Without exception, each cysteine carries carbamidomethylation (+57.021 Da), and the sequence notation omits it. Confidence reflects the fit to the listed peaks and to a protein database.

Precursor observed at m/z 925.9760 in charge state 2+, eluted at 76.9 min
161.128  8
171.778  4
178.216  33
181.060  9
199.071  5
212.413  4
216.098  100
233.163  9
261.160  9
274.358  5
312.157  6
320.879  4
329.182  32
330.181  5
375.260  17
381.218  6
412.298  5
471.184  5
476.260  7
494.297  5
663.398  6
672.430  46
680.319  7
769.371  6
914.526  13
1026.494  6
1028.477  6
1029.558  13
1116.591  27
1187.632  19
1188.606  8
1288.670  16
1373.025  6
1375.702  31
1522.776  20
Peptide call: no confident match

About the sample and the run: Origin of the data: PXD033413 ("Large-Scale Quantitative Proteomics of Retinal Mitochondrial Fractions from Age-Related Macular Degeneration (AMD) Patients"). Derived from Homo sapiens. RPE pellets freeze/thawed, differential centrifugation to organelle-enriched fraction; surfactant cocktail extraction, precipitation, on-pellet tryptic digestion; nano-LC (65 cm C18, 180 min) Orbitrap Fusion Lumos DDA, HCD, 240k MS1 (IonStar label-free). Experimental condition: material: retinal pigment epithelium, organelle-enriched fraction; clinical group: no AMD (Minnesota Grading System stage 1). The proteins underwent trypsin digestion. Instrument: Orbitrap Fusion Lumos.